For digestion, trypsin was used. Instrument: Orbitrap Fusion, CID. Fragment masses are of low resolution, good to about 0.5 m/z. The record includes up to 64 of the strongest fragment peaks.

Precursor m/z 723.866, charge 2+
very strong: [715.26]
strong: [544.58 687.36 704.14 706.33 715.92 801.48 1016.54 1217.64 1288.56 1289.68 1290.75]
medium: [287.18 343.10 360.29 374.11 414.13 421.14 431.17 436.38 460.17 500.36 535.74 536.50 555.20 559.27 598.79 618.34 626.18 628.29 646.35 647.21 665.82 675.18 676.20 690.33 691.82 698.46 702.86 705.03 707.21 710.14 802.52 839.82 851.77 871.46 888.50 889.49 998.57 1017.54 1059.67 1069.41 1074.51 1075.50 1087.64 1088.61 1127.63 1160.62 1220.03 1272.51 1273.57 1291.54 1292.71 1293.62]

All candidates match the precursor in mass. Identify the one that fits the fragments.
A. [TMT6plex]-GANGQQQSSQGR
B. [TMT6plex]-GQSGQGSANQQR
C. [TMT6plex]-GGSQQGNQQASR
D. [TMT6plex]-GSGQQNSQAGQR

Answer: D
b and y ions with a match: 6 for A, 9 for B, 9 for C and 13 for D.

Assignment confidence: near certain
Identified fragments: p-H2O²⁺ = 715.26 | y9 = 1016.54 | b5 = 687.36 | b6 = 801.48 | y4-NH3 or b3-NH3 = 414.13 | y5 or b4 = 559.27 | b11 = 1272.51 | b11 13C = 1273.57 | y6 = 646.35 | y4 or b3 = 431.17 | b9 = 1087.64 | y11 = 1160.62 | y8 or b7 = 888.50 | b2 = 374.11 | b1 = 287.18 | y3-NH3 = 343.10 | b9-H2O = 1069.41 | y3 = 360.29 | y9 13C = 1017.54 | y6 13C = 647.21 | y6-H2O = 628.29 | b10-NH3 = 1127.63